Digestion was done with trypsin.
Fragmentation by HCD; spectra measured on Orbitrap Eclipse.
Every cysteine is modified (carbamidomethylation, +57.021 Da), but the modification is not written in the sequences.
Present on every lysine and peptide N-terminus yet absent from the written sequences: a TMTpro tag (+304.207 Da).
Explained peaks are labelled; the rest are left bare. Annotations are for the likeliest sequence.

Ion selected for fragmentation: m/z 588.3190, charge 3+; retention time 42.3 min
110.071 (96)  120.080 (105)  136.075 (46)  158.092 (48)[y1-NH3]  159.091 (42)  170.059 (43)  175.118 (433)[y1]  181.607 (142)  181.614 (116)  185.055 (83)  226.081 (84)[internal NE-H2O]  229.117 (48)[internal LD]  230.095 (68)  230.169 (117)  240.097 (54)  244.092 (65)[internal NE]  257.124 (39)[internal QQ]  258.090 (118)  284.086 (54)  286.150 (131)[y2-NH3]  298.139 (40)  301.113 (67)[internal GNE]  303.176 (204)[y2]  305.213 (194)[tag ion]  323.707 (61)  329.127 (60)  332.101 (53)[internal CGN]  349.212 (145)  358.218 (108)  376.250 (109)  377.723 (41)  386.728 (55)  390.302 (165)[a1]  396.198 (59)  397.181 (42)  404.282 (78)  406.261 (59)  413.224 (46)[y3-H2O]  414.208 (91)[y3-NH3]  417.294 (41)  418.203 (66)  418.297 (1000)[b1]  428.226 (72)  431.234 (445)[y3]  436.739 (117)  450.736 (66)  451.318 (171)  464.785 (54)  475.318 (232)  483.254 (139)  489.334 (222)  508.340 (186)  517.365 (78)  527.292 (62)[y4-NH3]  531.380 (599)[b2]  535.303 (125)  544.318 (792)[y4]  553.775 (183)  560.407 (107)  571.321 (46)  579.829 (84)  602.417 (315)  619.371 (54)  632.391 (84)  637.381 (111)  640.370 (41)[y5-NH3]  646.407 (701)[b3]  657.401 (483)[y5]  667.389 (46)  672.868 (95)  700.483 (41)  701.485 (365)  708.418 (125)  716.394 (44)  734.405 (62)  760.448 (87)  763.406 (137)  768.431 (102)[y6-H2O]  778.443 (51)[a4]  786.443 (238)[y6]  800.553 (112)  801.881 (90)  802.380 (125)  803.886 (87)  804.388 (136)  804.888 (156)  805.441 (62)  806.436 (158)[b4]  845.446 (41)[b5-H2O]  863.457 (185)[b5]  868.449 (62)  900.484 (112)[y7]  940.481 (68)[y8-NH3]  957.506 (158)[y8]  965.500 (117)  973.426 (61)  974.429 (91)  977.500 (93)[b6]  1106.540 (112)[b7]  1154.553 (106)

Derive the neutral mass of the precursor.
The m/z less the proton mass (1.00728), all multiplied by 3, is 1761.935 Da.

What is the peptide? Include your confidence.
LLDCGNELLQQR
Match confidence: firm, 99%
Alternatives: n/a
Looks chimeric with: ALIVVPCAEGK, 3+, precursor 589.02. Ions: y1 451.318, b2 489.334, y2 508.340, b3 602.417, y3 637.381, b4 701.485, y4 708.418, b5 800.553, y5 868.449, y6 965.500